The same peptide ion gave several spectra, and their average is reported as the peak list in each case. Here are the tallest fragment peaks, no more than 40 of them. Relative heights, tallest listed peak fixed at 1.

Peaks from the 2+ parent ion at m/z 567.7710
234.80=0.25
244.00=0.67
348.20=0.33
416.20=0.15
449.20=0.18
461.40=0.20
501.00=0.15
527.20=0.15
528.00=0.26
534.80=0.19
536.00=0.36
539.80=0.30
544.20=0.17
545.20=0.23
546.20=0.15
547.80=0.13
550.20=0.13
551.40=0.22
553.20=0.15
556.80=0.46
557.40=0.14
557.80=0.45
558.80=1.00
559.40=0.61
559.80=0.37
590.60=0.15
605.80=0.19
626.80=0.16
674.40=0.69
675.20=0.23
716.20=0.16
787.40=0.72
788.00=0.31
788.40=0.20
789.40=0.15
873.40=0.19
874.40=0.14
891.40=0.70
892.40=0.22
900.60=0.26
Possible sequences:
1. M[+15.9949]SLIEEGDPK, probability 0.99
Chemical formula: C47H79N11O19S | Calculated mass: 1133.5274 Da | Explained intensity: 46% | Order not fixed by the main ion series: M1-S2, G7-D8, P9-K10
Fragment ions: [(558.80, "precursor-H2O++"), (787.40, "y7"), (891.40, "b8"), (674.40, "y6"), (244.00, "y2"), (348.20, "b3"), (900.60, "y8"), (545.20, "y5"), (892.40, "b8 iso1"), (461.40, "b4"), (873.40, "b8-H2O"), (416.20, "y4"), (527.20, "y5-H2O")]

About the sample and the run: Organism(s): Danio rerio. How were the ions fragmented? By CID. Fragment masses are of low resolution, good to about 0.5 m/z.